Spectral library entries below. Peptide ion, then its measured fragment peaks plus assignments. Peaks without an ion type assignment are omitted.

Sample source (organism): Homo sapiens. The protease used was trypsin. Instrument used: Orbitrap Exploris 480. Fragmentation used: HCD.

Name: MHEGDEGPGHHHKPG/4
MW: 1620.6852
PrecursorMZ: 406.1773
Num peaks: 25
110.071 349 immonium H
155.081 68 y2-H2O
173.092 999 y2
266.160 216 int. HK
269.106 370 b2
275.125 95 int. HH
285.603 72 b5²⁺
289.484 334 y8³⁺
301.186 118 y3
308.491 96 y9³⁺
356.683 110 y6²⁺
385.196 302 y7²⁺
398.148 81 b3
403.221 99 int. HHK
433.721 599 y8²⁺
438.245 72 y4
439.158 147 int. HEGD
455.168 143 b4
462.233 294 y9²⁺
517.754 82 y10-H2O²⁺
552.186 98 b5-H2O
566.259 99 int. PGHHH
570.197 570 b5
694.351 176 int. PGHHHK
699.239 88 b6
Match confidence: 99%

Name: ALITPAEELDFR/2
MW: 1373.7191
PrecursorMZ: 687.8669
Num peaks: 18
120.080 124 immonium F
157.133 185 a2
185.128 332 b2
201.123 135 int. LD-CO
215.138 210 int. IT
229.118 146 int. LD
298.211 196 b3
322.187 228 y2
399.259 152 b4
427.181 81 int. PAEE
488.738 186 y8²⁺
489.242 190 y8²⁺+i
539.264 122 y9²⁺
808.386 90 y6
879.422 111 y7
976.471 999 y8
1077.518 403 y9
1190.611 116 y10
Match confidence: 99%